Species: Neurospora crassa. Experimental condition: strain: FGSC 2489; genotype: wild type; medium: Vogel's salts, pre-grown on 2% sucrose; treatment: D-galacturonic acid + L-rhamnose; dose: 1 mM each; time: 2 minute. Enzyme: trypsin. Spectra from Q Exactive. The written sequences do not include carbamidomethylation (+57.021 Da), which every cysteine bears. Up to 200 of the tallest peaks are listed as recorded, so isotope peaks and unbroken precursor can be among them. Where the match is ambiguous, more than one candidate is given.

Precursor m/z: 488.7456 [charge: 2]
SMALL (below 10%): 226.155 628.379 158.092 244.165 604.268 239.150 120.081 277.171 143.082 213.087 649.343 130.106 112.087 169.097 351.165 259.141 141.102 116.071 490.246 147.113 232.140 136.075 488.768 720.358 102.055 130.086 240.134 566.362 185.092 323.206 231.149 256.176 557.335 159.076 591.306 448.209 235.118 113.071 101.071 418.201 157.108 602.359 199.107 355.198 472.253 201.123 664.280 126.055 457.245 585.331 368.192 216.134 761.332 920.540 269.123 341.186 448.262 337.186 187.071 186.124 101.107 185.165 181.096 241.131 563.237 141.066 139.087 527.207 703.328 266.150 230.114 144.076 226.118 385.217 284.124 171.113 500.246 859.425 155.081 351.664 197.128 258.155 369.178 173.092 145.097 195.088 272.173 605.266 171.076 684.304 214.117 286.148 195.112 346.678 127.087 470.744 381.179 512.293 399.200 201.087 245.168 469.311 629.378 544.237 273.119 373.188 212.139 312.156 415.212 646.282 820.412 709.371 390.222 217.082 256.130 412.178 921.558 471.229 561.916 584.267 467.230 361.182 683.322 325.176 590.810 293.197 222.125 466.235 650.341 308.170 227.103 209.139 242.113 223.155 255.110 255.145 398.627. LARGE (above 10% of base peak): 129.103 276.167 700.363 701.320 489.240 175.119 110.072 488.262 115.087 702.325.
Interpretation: FKPDAGADR
Assignment confidence: 90%
Mods: none
Calculated mass: 975.4774 Da
Matched intensity: 31%
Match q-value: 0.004
Observed mass: 975.477 Da
Explained peaks: [(276.17, "b2"), (701.32, "y7"), (175.12, "y1"), (702.33, "y7 iso1"), (158.09, "y1-NH3"), (604.27, "y6"), (120.08, "F immonium"), (277.17, "b2 iso1"), (112.09, "R-NH3 immonium"), (351.17, "y7^2"), (259.14, "b2-NH3"), (418.20, "y4"), (157.11, "y1-H2O"), (101.11, "K immonium"), (527.21, "int PDAGAD"), (703.33, "y7 iso2"), (284.12, "int PDA"), (351.66, "y7^2 iso1"), (258.16, "b2-H2O"), (605.27, "y6 iso1"), (684.30, "y7-NH3"), (273.12, "y2-NH3"), (415.21, "y8^2"), (471.23, "b4-NH3"), (361.18, "y3")]